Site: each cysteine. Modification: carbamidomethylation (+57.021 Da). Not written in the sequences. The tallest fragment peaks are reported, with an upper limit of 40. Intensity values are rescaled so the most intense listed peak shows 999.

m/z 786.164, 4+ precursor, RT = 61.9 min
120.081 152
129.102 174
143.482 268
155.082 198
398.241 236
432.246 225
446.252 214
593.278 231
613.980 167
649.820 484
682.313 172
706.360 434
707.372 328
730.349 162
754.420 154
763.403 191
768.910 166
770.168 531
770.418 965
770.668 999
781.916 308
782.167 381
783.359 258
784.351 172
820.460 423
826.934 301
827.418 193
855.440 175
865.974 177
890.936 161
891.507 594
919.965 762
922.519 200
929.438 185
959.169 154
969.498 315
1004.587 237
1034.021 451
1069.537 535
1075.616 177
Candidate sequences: unassigned
Observed mass: 3140.627 Da

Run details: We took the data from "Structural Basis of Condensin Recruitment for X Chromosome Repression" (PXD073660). Taxonomy: Caenorhabditis elegans. Sample details: treatment: BS3 cross-linking; dose: 0.5 mM BS3; extract: in-gel trypsin digest of cross-linked bands. The sample was digested using trypsin. Run on Orbitrap Ascend.